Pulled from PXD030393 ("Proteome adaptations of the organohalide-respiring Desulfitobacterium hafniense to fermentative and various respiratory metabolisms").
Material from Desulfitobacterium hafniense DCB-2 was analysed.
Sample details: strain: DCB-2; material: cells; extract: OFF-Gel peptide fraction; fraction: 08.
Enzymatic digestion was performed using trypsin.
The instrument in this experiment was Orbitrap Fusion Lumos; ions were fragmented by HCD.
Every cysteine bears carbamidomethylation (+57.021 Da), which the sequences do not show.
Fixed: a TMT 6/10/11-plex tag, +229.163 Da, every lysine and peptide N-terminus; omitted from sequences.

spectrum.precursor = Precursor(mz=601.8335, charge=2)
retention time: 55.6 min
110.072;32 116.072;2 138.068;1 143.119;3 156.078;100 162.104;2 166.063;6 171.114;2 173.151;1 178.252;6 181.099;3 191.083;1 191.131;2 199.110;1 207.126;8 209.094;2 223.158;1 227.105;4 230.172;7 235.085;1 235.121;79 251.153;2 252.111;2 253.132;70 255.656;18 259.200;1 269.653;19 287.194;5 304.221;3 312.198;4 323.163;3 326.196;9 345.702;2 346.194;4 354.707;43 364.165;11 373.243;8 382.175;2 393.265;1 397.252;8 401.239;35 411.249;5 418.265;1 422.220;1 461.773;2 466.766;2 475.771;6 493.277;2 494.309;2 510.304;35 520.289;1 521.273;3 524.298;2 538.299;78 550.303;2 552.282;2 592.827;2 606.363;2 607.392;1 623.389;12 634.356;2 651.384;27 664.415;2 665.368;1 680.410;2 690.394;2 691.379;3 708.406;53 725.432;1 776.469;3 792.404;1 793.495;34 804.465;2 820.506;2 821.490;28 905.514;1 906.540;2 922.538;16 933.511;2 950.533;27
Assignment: GNHLGLEPH 99%
Mods: only the fixed ones
Molecular formula: C50[13C]4H84N15[15N]O15
Mass error: +9.8 ppm
Cleavages seen: 8 of 8
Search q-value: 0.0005
Protein: 4Fe-4S ferredoxin, iron-sulfur binding (Dhaf_0257, B8G0Q6)
Precursor neutral mass: 1201.652 Da
Peptide ends: one end was not made by the enzyme
Order not fixed by the main ion series: none
Peaks accounted for: 110.072 (immonium H); 138.068 (y1-18); 143.119 (internal-LG-28); 156.078 (y1); 171.114 (internal-LG); 199.110 (internal-EP-28); 209.094 (internal-EP-18); 223.158 (internal-HL-28); 227.105 (internal-EP); 230.172 (intact tag); 235.121 (y2-18); 251.153 (internal-HL); 252.111 (internal-NH); 253.132 (y2); 259.200 (a1); 287.194 (b1); 326.196 (b4^2); 345.702 (b5-18^2); 346.194 (b5-17^2); 354.707 (b5^2); 364.165 (y3-18); 373.243 (a2); 382.175 (y3); 401.239 (b2); 411.249 (b6^2); 422.220 (internal-NHLG); 466.766 (b7-18^2); 475.771 (b7^2); 510.304 (a3); 520.289 (b3-18); 521.273 (b3-17); 524.298 (b8^2); 538.299 (b3); 552.282 (y5); 592.827 (precursor-18^2); 623.389 (a4); 634.356 (b4-17); 651.384 (b4); 665.368 (y6); 680.410 (a5); 690.394 (b5-18); 691.379 (b5-17); 708.406 (b5); 793.495 (a6); 804.465 (b6-17); 821.490 (b6); 922.538 (a7); 933.511 (b7-17); 950.533 (b7)